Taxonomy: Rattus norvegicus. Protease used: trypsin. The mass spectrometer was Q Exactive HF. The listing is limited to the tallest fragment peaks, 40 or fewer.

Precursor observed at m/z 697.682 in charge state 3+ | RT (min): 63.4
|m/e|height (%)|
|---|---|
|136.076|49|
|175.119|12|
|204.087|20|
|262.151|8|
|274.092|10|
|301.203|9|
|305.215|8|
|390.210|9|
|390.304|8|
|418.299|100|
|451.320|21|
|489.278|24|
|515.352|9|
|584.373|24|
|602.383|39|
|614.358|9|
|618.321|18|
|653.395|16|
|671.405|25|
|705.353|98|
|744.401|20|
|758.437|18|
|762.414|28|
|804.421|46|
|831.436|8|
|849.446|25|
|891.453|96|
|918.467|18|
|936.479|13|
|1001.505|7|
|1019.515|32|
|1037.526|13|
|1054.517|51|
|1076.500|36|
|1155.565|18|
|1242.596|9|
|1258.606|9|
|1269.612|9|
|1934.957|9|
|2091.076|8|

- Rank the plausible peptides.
  [TMTpro]-LPSC[Carbamidomethyl]SSTYSVSEVQSR
Probability correct: 99%

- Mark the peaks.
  {"imm(Y)": 136.076, "y1": 175.119, "y2": 262.151, "tag ion": 305.215, "y3": 390.210, "a1": 390.304, "b1": 418.299, "y4": 489.278, "b2": 515.352, "b3-H2O": 584.373, "b3": 602.383, "y5": 618.321, "y6": 705.353, "b4-H2O": 744.401, "b4": 762.414, "y7": 804.421, "b5-H2O": 831.436, "b5": 849.446, "y8": 891.453, "b6-H2O": 918.467, "b6": 936.479, "b7-H2O": 1019.515, "b7": 1037.526, "y9": 1054.517, "y10": 1155.565, "y11": 1242.596, "b9-H2O": 1269.612}